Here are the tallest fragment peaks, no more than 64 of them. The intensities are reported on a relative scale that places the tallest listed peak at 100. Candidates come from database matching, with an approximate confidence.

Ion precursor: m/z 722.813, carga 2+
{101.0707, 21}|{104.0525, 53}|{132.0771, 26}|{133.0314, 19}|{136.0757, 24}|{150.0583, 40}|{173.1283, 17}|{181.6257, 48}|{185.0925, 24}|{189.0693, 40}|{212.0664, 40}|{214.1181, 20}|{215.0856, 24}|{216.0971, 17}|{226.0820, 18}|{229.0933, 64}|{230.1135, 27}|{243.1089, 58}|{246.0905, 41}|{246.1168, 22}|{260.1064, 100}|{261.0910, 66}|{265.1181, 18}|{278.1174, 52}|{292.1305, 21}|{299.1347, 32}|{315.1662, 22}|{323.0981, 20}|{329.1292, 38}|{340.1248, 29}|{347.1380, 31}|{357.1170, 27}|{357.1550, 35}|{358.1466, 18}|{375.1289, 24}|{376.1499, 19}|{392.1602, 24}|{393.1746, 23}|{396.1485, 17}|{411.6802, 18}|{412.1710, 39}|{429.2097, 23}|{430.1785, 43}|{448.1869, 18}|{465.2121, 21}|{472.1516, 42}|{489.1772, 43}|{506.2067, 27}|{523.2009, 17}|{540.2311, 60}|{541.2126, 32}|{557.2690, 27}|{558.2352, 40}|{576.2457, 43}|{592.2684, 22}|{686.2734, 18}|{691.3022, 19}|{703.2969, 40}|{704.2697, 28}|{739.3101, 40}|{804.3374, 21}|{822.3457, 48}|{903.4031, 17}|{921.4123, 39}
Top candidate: MGGTTQYTVNNQM (confident)
Mods: none; Chemical formula: C58H93N17O22S2; Intensity explained: 49%; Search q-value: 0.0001; Precursor neutral mass: 1443.611 Da; Peptide ends: one end was not made by the enzyme
Assignments:
{101.0707, 21} [immonium Q]|{104.0525, 53} [immonium M]|{132.0771, 26} [unknown]|{133.0314, 19} [unknown]|{136.0757, 24} [immonium Y]|{150.0583, 40} [y1]|{173.1283, 17} [unknown]|{181.6257, 48} [unknown]|{185.0925, 24} [unknown]|{189.0693, 40} [b2]|{212.0664, 40} [unknown]|{214.1181, 20} [unknown]|{215.0856, 24} [unknown]|{216.0971, 17} [internal GGT]|{226.0820, 18} [unknown]|{229.0933, 64} [unknown]|{230.1135, 27} [unknown]|{243.1089, 58} [unknown]|{246.0905, 41} [b3]|{246.1168, 22} [unknown]|{260.1064, 100} [y2-H2O]|{261.0910, 66} [y2-NH3]|{265.1181, 18} [unknown]|{278.1174, 52} [y2]|{292.1305, 21} [unknown]|{299.1347, 32} [unknown]|{315.1662, 22} [internal TVN]|{323.0981, 20} [unknown]|{329.1292, 38} [b4-H2O]|{340.1248, 29} [unknown]|{347.1380, 31} [b4]|{357.1170, 27} [unknown]|{357.1550, 35} [internal NNQ]|{358.1466, 18} [unknown]|{375.1289, 24} [unknown]|{376.1499, 19} [unknown]|{392.1602, 24} [y3]|{393.1746, 23} [internal TQY]|{396.1485, 17} [unknown]|{411.6802, 18} [unknown]|{412.1710, 39} [unknown]|{429.2097, 23} [internal TVNN]|{430.1785, 43} [b5-H2O]|{448.1869, 18} [b5]|{465.2121, 21} [unknown]|{472.1516, 42} [unknown]|{489.1772, 43} [y4-NH3]|{506.2067, 27} [y4]|{523.2009, 17} [unknown]|{540.2311, 60} [unknown]|{541.2126, 32} [unknown]|{557.2690, 27} [unknown]|{558.2352, 40} [b6-H2O]|{576.2457, 43} [b6]|{592.2684, 22} [unknown]|{686.2734, 18} [unknown]|{691.3022, 19} [unknown]|{703.2969, 40} [unknown]|{704.2697, 28} [unknown]|{739.3101, 40} [b7]|{804.3374, 21} [unknown]|{822.3457, 48} [b8-H2O]|{903.4031, 17} [unknown]|{921.4123, 39} [b9-H2O]

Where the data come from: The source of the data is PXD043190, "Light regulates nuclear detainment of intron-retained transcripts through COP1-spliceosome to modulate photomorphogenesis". Sample organism: Arabidopsis thaliana. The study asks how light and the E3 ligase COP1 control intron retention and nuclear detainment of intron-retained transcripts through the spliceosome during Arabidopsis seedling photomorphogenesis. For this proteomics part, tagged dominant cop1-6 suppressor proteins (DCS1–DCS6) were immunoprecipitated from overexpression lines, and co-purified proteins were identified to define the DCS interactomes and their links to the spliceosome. Experimental condition: genotype: DCS3 overexpression (HA tag); treatment: immunoprecipitation bait DCS3 (HA tag). Digestion enzyme: trypsin. Spectra from Orbitrap Fusion, fragmentation method HCD.